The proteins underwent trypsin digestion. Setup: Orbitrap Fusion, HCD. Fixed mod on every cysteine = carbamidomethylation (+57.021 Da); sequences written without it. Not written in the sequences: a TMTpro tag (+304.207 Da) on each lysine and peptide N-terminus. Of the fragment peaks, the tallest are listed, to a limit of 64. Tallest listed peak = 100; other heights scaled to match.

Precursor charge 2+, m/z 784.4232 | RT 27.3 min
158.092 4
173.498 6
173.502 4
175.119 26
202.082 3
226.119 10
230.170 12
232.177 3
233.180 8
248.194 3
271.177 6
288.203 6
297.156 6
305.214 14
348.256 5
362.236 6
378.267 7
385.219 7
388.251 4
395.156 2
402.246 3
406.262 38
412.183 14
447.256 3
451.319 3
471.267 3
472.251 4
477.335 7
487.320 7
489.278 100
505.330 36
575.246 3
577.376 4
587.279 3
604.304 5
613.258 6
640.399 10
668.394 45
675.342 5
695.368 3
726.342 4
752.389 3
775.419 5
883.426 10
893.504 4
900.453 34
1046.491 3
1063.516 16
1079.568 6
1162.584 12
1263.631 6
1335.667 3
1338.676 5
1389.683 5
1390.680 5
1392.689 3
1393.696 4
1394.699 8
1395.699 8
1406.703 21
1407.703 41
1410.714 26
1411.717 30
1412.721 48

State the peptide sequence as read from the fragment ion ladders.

For the precursor at m/z 784.4232 in charge state 2+, the neutral mass is 1566.832 Da.

Reading the y ions from the C-terminus, with water plus a proton (19.018) as the start:
y1 175.119: +156.101 = R
y2 288.203: +113.084 = L/I
y3 402.246: +114.043 = N
y4 489.278: +87.032 = S
y5 604.304: +115.026 = D
y6 675.342: +71.038 = A
y8 900.453: +225.111 = possibly P + Q (order not shown)
y9 1063.516: +163.063 = Y
y10 1162.584: +99.068 = V
From: last y ion; to: whole peptide (MH+); difference: 405.26 = T with the terminal +304.21

In the b series, reading runs from the N-terminus and begins at a proton (1.007):
b1 406.262: +405.255 = T with the terminal +304.21
b2 505.330: +99.068 = V
b3 668.394: +163.064 = Y
b5 893.504: +225.110 = possibly P + Q (order not shown)
b? 1079.568: +186.064 = possibly W, or A + D, or E + G (order not shown)

So far the sequence reads TVY<225.110>ADSNLR, with masses in place of the unread parts. L = Leu or Ile.

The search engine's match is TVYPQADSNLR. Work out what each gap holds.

225.110: PQ, 225.111 by calculation
Peptide mass: 1566.833 Da (calculated).

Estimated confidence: 0.99
Annotated peaks: 175.119 is y1, 288.203 is y2, 402.246 is y3, 489.278 is y4, 604.304 is y5, 675.342 is y6, 900.453 is y8, 1063.516 is y9, 1162.584 is y10, 406.262 is b1, 505.330 is b2, 668.394 is b3, 893.504 is b5, 1079.568 is b7, 158.092 is y1-NH3, 271.177 is y2-NH3, 385.219 is y3-NH3, 471.267 is y4-H2O, 472.251 is y4-NH3, 587.279 is y5-NH3, 883.426 is y8-NH3, 1046.491 is y9-NH3, 487.320 is b2-H2O, 378.267 is a1, 477.335 is a2, 640.399 is a3, 775.419 is precursor-H2O++, 202.082 is internal-SN, 226.119 is internal-PQ, 297.156 is internal-PQA, 412.183 is internal-PQAD, 613.258 is internal-PQADSN, 305.214 is intact tag